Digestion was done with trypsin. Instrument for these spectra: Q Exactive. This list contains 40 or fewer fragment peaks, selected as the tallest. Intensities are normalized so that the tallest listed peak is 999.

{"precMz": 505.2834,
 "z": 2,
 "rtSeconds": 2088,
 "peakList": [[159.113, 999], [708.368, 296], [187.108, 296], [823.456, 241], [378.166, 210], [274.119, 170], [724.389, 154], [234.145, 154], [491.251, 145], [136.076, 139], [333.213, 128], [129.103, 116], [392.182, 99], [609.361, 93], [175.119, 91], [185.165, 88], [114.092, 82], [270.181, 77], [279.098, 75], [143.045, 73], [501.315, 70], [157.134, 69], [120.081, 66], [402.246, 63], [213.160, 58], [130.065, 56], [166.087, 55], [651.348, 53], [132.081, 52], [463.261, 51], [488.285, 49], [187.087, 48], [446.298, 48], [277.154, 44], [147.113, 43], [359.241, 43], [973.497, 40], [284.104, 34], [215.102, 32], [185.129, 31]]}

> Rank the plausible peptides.
SVVDYLVSK
P(correct): 99%

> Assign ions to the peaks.
147.113 → y1
234.145 → y2
333.213 → y3
446.298 → y4
609.361 → y5
724.389 → y6
823.456 → y7
187.108 → b2
129.103 → y1-H2O
159.113 → a2
185.165 → internal LV-CO
213.160 → internal LV
215.102 → internal VD
277.154 → internal YL
279.098 → internal DY
378.166 → internal VDY
392.182 → internal DYL
491.251 → internal VDYL
136.076 → Imm-Y

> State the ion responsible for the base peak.
Ion a2 is the peak at m/z 159.113: the first 2 residues (SV), charge 1+, minus CO.

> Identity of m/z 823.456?
What appears at m/z 823.456 is y7, namely the last 7 residues (VDYLVSK), charge 1+.

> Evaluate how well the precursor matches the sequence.
Since the calculated m/z is 505.2819, the error works out to +3.1 ppm.